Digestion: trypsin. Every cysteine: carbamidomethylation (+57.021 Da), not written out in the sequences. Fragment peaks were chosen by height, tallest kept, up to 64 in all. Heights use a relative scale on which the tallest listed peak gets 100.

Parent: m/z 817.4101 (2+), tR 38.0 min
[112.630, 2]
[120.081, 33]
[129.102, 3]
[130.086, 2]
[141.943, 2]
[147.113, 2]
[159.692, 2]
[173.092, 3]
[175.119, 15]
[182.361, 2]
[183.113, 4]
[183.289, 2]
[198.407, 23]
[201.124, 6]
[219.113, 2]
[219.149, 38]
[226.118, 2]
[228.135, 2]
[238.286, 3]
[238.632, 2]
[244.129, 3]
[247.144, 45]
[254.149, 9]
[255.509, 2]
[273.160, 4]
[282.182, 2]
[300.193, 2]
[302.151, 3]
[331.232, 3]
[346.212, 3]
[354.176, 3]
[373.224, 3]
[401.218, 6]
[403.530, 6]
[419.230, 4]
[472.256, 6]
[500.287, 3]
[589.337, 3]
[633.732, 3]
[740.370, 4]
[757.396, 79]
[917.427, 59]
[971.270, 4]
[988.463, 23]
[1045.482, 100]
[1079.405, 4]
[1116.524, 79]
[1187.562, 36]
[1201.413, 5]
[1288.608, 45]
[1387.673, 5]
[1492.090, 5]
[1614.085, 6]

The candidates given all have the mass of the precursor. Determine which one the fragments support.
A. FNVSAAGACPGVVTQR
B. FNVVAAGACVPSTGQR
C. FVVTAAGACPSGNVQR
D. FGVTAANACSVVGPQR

C

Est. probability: 99%
Peaks accounted for: y1 175.119; y7 757.396; y8 917.427; y9 988.463; y10 1045.482; y11 1116.524; y12 1187.562; y13 1288.608; y14 1387.673; b2 247.144; b3 346.212; b6 589.337; y7-NH3 740.370; b5-H2O 500.287; a2 219.149; int(TA) 173.092; int(VT-H2O) 183.113; int(VT) 201.124; int(TAA-H2O) 226.118; int(VQ) 228.135; int(TAA) 244.129; int(VVT-H2O) 282.182; int(VVT) 300.193; immonium F 120.081